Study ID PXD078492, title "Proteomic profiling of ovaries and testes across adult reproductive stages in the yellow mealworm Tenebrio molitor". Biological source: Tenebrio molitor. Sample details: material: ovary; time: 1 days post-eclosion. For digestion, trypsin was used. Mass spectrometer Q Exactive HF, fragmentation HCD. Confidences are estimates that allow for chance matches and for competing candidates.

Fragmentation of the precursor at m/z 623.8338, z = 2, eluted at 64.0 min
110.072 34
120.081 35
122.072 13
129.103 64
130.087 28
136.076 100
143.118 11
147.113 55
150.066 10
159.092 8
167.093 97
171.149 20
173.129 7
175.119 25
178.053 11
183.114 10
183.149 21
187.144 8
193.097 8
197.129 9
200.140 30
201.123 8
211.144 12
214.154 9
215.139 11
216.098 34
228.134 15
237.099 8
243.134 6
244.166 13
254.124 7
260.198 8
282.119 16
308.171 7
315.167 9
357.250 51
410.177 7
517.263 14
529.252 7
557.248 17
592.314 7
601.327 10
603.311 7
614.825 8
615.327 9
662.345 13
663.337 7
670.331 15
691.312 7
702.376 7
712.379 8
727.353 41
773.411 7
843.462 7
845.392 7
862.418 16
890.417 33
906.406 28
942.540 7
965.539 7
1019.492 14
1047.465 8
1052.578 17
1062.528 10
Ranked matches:
1. H[Carbamidomethyl]SQFIGYPIK - 65%
2. [Carbamidomethyl]-HSQFIGYPIK - 25%
Assigned peaks (best match): 136.076: immonium Y; 167.093: a1; 129.103: y1-H2O; 147.113: y1; 357.250: y3; 727.353: b6; 120.081: immonium F; 216.098: internal SQ; 110.072: immonium H; 890.417: b7; 130.087: y1-NH3; 183.149: internal PI-CO; 557.248: b4; 1052.578: y9; 862.418: a7; 282.119: b2; 670.331: b5; 211.144: internal PI; 615.327: precursor-H2O^2+ 13C; 614.825: precursor-H2O^2+; 260.198: y2; 410.177: b3; 965.539: y8; 254.124: a2; 529.252: a4